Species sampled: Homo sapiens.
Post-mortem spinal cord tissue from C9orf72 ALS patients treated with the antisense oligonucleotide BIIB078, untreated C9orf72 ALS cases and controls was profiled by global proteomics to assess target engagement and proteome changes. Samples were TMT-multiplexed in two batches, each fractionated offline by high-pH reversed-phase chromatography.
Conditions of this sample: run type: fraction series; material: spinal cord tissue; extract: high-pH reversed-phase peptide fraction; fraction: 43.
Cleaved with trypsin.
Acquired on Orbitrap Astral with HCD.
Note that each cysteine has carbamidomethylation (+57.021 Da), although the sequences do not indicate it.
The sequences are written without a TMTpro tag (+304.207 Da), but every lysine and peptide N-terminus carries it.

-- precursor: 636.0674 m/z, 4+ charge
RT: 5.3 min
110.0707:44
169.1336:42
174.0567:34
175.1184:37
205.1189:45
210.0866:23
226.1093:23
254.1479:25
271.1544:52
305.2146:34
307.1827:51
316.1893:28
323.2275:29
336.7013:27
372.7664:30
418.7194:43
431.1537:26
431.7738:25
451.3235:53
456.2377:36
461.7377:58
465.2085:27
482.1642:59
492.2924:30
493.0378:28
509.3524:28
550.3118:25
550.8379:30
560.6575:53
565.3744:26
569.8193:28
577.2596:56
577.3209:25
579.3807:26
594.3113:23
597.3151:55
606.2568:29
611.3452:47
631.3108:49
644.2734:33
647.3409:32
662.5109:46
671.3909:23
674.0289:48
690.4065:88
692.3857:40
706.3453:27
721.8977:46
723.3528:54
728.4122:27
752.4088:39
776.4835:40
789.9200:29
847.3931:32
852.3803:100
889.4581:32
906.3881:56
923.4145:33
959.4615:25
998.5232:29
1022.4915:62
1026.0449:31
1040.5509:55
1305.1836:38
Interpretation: NASLASSNNDLQVAEEQYQR [0.90]
Calculated mass: 2540.2428 Da
Share of listed intensity explained: 23%
Order not fixed by the main ion series: N1-S3, A5-S6, S7-Q12, Q17-Q19
Peak assignments:
175.1184	y1 +R
594.3113	y4 +QYQ
723.3528	y5 +E
852.3803	y6 +E
923.4145	y7 +A
1022.4915	y8 +V
847.3931	y14++
577.3209	b3 +NAS
690.4065	b4 +L
906.3881	y7-NH3
431.1537	internal SNND
305.2146	tag ion